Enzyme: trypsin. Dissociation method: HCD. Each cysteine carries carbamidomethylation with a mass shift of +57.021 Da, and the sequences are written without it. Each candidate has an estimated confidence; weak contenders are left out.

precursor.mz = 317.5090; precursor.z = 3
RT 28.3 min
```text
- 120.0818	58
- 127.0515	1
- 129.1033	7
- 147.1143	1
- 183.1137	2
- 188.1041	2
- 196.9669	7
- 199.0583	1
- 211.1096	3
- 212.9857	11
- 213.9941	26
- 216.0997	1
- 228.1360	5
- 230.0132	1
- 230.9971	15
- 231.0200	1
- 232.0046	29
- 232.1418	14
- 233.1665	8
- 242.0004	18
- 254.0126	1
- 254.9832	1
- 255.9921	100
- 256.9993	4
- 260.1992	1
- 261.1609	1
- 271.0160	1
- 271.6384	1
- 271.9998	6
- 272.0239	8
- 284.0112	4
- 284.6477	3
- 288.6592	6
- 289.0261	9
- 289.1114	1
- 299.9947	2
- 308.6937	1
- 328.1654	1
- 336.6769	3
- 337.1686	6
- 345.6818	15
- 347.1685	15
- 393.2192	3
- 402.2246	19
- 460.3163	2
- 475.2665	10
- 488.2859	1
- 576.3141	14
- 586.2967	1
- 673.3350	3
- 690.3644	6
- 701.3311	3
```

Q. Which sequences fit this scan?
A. FLNTKDGR (99%)

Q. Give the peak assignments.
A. 120.08 [immonium F], 232.14 [y2], 233.17 [a2], 261.16 [b2], 288.66 [y5++], 336.68 [y6-H2O++], 337.17 [y6-NH3++], 345.68 [y6++], 347.17 [y3], 393.22 [y7-H2O++], 402.22 [y7++], 475.27 [y4], 576.31 [y5], 673.34 [y6-NH3], 690.36 [y6]